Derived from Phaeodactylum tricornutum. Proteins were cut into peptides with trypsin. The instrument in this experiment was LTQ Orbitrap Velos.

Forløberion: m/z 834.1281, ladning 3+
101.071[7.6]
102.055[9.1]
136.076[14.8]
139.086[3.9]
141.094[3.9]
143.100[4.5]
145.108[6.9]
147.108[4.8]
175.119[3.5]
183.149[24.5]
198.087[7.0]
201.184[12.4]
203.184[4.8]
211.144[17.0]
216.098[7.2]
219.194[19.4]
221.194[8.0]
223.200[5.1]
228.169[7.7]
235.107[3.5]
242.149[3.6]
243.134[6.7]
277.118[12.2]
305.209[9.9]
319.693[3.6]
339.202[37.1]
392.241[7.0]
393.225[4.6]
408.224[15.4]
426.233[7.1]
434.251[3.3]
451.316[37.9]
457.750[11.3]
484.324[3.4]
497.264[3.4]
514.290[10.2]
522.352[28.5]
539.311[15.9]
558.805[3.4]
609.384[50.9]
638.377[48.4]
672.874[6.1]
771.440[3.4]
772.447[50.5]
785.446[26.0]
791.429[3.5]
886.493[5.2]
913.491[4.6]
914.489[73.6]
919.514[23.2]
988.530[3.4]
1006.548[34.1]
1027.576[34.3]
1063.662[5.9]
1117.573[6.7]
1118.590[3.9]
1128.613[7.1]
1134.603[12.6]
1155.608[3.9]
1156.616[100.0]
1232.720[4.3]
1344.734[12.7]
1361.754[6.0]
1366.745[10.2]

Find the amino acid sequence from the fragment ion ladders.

The precursor ion at m/z 834.1281 carries charge 3+, so its neutral mass is 2499.362 Da.

Starting from water plus a proton (19.018), the y series reads from the C-terminus:
y1 451.316: +432.298 = K(+304.21)
y2 522.352: +71.036 = A
y3 609.384: +87.032 = S
y4 772.447: +163.063 = Y
y5 919.514: +147.067 = F
y6 1006.548: +87.034 = S
y7 1134.603: +128.055 = Q
y9 1344.734: +210.131 = a gap that could be L/I + P
Gap between the last y ion and the whole peptide (MH+): 1155.64 = residues not identified by this step

b-ion ladder, read starting at the N-terminus, from a single proton (1.007):
b1 392.241: +391.234 = S with the terminal +304.21
b2 539.311: +147.070 = F
b3 638.377: +99.066 = V
b4 785.446: +147.069 = F
b5 914.489: +129.043 = E
b6 1027.576: +113.087 = L/I
b7 1156.616: +129.040 = E
b9 1366.745: +210.129 = a gap that could be L/I + P

Together the steps give [+304.2054]-SFVFELE[210.129]QSFYSAK[+304.2054], with each open stretch written as its mass. L stands for leucine or isoleucine, which have the same mass.

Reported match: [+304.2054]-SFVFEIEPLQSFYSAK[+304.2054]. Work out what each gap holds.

210.129 = PL (calculated 210.137)
Its calculated mass is 2499.351 Da, and the precursor gives 2499.362.

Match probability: 0.99
Identified fragments:
1156.616  b7
914.489  b5
609.384  y3
772.447  y4
638.377  b3
451.316  y1
339.202  internal-PLQ
1027.576  b6
1006.548  y6
522.352  y2
785.446  b4
183.149  internal-PL-CO
919.514  y5
211.144  internal-PL
539.311  b2
136.076  immonium Y
1344.734  y9
1134.603  y7
277.118  internal-FE
1366.745  b9
305.209  whole tag
102.055  immonium E
101.071  immonium Q
216.098  internal-QS
1128.613  a7
426.233  internal-PLQS
392.241  b1
198.087  internal-QS-H2O
1117.573  y7-NH3
243.134  internal-EI
672.874  y9²⁺
886.493  a5
242.149  internal-LQ
235.107  internal-SF
558.805  y7-H2O²⁺
988.530  y6-H2O